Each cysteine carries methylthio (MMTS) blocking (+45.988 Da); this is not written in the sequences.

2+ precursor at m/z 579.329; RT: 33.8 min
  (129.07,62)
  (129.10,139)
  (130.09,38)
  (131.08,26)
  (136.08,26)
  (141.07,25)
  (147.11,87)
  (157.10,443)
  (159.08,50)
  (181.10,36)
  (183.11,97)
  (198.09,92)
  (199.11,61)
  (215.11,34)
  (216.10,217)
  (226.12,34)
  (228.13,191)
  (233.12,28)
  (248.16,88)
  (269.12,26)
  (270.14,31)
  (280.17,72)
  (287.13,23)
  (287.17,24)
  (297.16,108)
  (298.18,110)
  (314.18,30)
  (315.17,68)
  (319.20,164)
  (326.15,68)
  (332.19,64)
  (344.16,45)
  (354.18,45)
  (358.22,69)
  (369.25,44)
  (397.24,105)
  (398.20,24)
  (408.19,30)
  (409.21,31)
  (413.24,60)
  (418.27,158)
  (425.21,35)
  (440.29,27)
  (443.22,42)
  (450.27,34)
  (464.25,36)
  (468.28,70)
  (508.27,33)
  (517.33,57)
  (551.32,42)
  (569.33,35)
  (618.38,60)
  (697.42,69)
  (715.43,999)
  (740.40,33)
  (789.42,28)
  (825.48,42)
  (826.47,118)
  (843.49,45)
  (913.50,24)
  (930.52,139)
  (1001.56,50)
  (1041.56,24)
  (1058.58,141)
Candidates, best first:
#1 VGASQPTVVATK (confidence 99%)
Mods: none | Elemental formula: C50H88N14O17 | Cleavages seen: 11 of 11 | Precursor neutral mass: 1156.643 Da
Assignments:
y7: 715.43
b2: 157.10
internal-SQ: 216.10
b3: 228.13
y3: 319.20
y4: 418.27
y11: 1058.58
a2: 129.10
y9: 930.52
y8-NH3: 826.47
internal-PTV: 298.18
b4-H2O: 297.16
internal-PTVV: 397.24
internal-SQ-H2O: 198.09
y2: 248.16
y1: 147.11
internal-PTV-H2O: 280.17
internal-PTVVA: 468.28
y7++: 358.22
y7-H2O: 697.42
b4: 315.17
internal-GA: 129.07
internal-PT: 199.11
y6: 618.38
y8-H2O++: 413.24
y5: 517.33
y10: 1001.56
internal-AS: 159.08
y8: 843.49
internal-GASQ: 344.16
y8-H2O: 825.48
b5: 443.22
y1-NH3: 130.09
internal-PT-H2O: 181.10
b5-H2O: 425.21
internal-PTVVAT: 569.33
internal-QP: 226.12
b8: 740.40
internal-ASQ-H2O: 269.12
internal-AS-CO: 131.08
internal-AS-H2O: 141.07
y11-NH3: 1041.56
y9-NH3: 913.50
a4: 287.17
internal-ASQ: 287.13

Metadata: The sample was obtained from Marchantia polymorpha. The proteins had been digested by trypsin. Instrument used: Orbitrap Exploris 480. Fragmentation used: HCD.